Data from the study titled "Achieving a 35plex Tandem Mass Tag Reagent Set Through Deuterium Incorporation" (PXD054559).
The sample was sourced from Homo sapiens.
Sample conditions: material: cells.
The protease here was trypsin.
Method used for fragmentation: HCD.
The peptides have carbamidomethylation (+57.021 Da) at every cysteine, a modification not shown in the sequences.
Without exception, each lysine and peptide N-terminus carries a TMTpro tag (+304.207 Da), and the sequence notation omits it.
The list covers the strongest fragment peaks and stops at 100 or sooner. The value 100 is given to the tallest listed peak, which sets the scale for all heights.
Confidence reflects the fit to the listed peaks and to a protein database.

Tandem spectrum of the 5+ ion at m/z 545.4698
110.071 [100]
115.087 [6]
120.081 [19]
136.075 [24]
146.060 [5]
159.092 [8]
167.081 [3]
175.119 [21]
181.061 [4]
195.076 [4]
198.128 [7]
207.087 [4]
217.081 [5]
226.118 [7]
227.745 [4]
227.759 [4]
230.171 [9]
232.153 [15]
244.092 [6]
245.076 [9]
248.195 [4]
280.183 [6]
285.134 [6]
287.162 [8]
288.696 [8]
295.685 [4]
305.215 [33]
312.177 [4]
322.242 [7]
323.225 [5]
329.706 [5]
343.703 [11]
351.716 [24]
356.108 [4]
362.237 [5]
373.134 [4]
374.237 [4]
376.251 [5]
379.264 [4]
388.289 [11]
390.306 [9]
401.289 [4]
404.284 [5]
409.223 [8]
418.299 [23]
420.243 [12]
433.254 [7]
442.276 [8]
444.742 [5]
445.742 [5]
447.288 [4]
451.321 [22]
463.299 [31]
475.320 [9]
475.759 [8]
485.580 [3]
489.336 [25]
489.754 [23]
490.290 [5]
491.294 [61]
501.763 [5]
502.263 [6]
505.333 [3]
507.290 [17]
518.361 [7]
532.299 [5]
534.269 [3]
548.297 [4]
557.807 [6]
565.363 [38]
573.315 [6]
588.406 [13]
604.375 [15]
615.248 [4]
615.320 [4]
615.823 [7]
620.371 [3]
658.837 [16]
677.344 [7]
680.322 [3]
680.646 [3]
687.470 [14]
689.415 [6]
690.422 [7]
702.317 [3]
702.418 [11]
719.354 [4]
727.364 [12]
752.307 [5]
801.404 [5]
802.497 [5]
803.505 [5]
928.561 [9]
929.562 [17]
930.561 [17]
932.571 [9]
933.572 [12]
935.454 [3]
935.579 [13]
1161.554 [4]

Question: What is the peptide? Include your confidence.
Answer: WLQDEM(+15.99)FHSDFQHHNK
Estimated probability: 99%
Lower-ranked matches: -

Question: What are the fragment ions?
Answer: 110.071 (immonium H); 120.081 (immonium F); 159.092 (immonium W); 305.215 (intact tag); 351.716 (y3^2); 373.134 (int. QDE); 420.243 (y4^2); 451.321 (y1); 463.299 (a1); 475.759 (y5-NH3^2); 491.294 (b1); 534.269 (y10^3); 557.807 (y6^2); 565.363 (y2); 604.375 (b2); 615.320 (y7^2); 658.837 (y8^2); 702.418 (y3); 727.364 (y9^2)

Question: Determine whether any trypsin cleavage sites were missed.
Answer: None present.